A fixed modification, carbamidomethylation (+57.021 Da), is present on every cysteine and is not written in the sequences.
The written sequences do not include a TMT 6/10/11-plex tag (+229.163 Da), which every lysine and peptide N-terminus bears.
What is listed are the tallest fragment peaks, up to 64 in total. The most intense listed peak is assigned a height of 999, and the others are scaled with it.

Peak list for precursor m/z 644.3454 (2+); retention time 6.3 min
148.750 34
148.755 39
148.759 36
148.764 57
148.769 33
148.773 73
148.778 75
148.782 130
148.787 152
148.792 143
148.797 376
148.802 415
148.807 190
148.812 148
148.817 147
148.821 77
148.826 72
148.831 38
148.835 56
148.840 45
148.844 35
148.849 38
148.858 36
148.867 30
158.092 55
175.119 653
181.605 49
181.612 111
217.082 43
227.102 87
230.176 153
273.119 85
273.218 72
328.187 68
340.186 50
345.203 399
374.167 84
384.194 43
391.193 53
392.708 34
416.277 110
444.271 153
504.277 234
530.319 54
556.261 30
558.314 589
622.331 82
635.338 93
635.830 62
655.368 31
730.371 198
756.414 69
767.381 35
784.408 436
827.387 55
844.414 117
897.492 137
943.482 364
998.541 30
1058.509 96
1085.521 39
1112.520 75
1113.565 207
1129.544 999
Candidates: {"DVNPEITDR": "99%"}
Molecular formula: C51[13C]4H91N14[15N]O20
Monoisotopic mass: 1286.6669 Da
Error: +7.2 ppm
Precursor neutral mass: 1286.676 Da
Stretches of unproven order: none
Peak assignments: y1 (175.119), y3 (391.193), y4 (504.277), y6 (730.371), y7 (844.414), y8 (943.482), b1 (345.203), b2 (444.271), b3 (558.314), b4 (655.368), b5 (784.408), b6 (897.492), b7 (998.541), b8 (1113.565), y1-NH3 (158.092), y2-NH3 (273.119), y3-NH3 (374.167), y7-NH3 (827.387), b5-NH3 (767.381), a2 (416.277), a3 (530.319), a5 (756.414), parent-H2O++ (635.338), parent-NH3++ (635.830), int(TD) (217.082), int(PE) (227.102), int(PEI) (340.186), int(PEITD) (556.261)

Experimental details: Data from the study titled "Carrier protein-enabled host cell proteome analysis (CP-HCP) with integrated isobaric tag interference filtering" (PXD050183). The material is from Escherichia coli. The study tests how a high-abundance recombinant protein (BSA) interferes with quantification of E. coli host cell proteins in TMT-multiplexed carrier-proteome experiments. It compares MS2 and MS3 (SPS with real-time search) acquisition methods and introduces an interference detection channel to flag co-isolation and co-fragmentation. Sample conditions: strain: DH5-alpha; material: cell lysate digest; medium: LB broth. The protease here was trypsin. Which instrument and fragmentation? Orbitrap Fusion and HCD.